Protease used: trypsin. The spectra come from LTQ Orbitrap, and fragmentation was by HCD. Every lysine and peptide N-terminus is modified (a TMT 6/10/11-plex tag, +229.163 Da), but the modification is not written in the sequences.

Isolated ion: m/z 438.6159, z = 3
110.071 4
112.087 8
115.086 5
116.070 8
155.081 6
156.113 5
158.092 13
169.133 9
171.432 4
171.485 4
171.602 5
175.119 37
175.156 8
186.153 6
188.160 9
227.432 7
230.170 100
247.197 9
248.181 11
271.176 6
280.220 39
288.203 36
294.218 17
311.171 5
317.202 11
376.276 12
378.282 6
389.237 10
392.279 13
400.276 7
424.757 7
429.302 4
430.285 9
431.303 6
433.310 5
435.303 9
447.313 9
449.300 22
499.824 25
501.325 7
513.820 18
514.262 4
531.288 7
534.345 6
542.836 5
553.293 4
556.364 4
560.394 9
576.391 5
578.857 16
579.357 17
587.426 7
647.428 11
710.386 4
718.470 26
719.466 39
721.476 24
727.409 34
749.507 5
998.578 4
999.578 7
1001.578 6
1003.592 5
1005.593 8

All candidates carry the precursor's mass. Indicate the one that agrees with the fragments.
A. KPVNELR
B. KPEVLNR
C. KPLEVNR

Answer: A

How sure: 90%
Peaks accounted for: 230.170 -> intact tag; 175.119 -> y1; 288.203 -> y2; 727.409 -> y6; 449.300 -> b4++; 513.820 -> b5++; 294.218 -> b1++; 158.092 -> y1-NH3; 392.279 -> b3++; 112.087 -> Imm-R-NH3; 587.426 -> b1; 531.288 -> y4; 271.176 -> y2-NH3; 311.171 -> int. PVN; 514.262 -> y4-NH3; 710.386 -> y6-NH3